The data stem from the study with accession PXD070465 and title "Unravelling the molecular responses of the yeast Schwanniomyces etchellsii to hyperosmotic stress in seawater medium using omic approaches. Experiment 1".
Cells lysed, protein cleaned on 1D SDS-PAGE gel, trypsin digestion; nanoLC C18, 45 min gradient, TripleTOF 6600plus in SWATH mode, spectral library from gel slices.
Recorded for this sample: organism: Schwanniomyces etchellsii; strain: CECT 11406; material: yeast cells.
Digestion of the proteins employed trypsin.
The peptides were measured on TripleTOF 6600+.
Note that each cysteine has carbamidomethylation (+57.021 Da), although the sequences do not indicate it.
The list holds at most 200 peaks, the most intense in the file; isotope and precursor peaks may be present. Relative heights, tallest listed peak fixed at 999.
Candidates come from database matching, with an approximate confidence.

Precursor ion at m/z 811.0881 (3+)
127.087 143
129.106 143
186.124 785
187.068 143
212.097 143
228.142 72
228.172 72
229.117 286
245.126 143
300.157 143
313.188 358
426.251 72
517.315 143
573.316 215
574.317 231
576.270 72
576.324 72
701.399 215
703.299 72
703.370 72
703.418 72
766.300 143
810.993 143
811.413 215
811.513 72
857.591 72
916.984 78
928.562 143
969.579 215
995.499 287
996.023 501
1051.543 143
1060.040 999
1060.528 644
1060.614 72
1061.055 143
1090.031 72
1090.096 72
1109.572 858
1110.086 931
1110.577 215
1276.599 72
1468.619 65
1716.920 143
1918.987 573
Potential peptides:
  NVVEASDVVLYVLDARDPEATR [90%]
PTMs: none | Molecular formula: C105H171N29O37 | Calculated monoisotopic mass: 2430.2391 Da | Precursor error: +1.4 ppm | Bond coverage: 4 of 21 | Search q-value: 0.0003 | Neutral mass: 2430.242 Da | Order taken from the database: N1-V2, E4-A5, S6-D7, V8-R22
Marked peaks:
- 1716.92: y15
- 1918.99: y17
- 1060.04: y19++
- 1109.57: y20++
- 313.19: b3
- 186.12: a2
- 229.12: int. VE
- 300.16: int. VEA